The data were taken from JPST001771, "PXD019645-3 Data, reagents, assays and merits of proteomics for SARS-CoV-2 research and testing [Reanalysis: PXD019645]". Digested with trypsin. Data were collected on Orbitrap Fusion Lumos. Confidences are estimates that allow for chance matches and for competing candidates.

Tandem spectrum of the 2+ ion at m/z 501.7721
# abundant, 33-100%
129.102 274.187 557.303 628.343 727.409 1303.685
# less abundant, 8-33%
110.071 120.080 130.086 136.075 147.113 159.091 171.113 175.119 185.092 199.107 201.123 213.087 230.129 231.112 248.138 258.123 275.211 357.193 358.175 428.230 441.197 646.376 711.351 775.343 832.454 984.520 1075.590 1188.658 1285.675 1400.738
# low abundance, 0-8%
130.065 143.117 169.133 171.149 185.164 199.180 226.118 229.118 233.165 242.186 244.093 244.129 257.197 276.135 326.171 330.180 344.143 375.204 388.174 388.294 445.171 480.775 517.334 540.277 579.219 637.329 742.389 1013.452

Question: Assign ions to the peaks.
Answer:
175.119 y1
274.187 y2
557.303 y5
628.343 y6
727.409 y7
276.135 b2
375.204 b3
540.277 y5-17
258.123 b2-18
357.193 b3-18
358.175 b3-17
428.230 b4-18
711.351 b7-18
248.138 a2
120.080 imm F

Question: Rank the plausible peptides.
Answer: QFVAPADVR, 99%

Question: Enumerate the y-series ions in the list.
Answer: y1, y2, y5, y6 and y7.

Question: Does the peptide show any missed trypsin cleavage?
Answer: There are none.

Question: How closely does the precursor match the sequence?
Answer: Since the calculated m/z is 501.7720, the error works out to +0.2 ppm.

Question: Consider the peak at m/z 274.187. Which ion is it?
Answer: m/z: 274.187 | Ion: y2 | Description: the last 2 residues (VR), charge 1+